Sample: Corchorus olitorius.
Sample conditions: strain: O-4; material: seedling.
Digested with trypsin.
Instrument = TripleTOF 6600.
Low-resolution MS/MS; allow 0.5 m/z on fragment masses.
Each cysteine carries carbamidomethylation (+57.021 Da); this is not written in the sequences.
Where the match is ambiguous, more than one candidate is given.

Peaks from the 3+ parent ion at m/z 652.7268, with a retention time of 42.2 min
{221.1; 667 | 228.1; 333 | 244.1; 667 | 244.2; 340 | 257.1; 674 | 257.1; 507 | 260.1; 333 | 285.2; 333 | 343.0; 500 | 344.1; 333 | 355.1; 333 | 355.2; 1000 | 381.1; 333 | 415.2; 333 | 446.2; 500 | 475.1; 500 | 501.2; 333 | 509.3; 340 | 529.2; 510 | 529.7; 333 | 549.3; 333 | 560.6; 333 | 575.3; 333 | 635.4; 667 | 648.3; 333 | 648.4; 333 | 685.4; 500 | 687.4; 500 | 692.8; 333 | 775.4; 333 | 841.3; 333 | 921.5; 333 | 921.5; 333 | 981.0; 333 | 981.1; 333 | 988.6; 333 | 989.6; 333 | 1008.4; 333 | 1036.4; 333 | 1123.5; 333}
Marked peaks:
mz,ion
260.1,y(2)
355.2,y(3)-H2O
529.2,y(4)
635.4,b(11)^2
687.4,y(6)
692.8,y(12)^2
841.3,y(15)^2
Assignment: QFLPSIVLQDKTGRLLK
Certainty: 0.90
Elemental formula: C90H154N24O24
Calculated monoisotopic mass: 1955.1568 Da
Error: +0.9 ppm
Matched intensity: 22%
Bonds covered: 5 of 16
From protein: Six-bladed beta-propeller, TolB-like protein (COLO4_06433, A0A1R3KN17)
Location: 182-198
Precursor neutral mass: 1955.159 Da
Stretches of unproven order: Q1-F2, L3-S5, I6-K11, T12-G13, R14-L15, L16-K17